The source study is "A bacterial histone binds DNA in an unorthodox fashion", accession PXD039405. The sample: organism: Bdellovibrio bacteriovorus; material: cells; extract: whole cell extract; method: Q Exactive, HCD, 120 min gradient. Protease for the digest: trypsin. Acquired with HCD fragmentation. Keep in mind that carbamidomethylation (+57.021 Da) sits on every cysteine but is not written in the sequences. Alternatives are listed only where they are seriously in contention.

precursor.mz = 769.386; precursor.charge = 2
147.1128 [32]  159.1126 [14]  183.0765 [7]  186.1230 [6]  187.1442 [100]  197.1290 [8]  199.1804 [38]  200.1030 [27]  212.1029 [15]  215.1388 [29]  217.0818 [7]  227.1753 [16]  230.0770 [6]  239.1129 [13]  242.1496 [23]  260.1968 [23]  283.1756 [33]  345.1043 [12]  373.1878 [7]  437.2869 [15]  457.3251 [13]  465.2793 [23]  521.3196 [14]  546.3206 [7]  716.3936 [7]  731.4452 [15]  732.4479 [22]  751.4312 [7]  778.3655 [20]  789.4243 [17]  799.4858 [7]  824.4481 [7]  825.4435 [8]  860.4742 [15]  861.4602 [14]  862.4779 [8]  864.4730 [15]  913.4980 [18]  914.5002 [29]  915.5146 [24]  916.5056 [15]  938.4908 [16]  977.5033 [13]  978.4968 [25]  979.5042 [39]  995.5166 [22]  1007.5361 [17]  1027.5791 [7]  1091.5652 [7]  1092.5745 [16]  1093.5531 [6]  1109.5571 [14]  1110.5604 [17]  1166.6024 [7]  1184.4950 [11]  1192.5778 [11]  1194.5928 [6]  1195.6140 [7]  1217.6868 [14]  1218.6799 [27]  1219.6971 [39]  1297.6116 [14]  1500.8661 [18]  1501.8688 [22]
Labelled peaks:
y1 +K 147.1128
y2 +L 260.1968
y5 +TGQ 546.3206
y7 +GW 789.4243
y8 +A 860.4742
y9 +F 1007.5361
a2 159.1126
Ranking:
1. SVDTQFAGWTGQLK [90%]
Mods: none; Formula: C69H104N18O22; Calculated monoisotopic mass: 1536.7573 Da; Matched intensity: 11%; Backbone bonds with an ion: 6 of 13; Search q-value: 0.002; Taxon: Bdellovibrio bacteriovorus; Precursor neutral mass: 1536.757 Da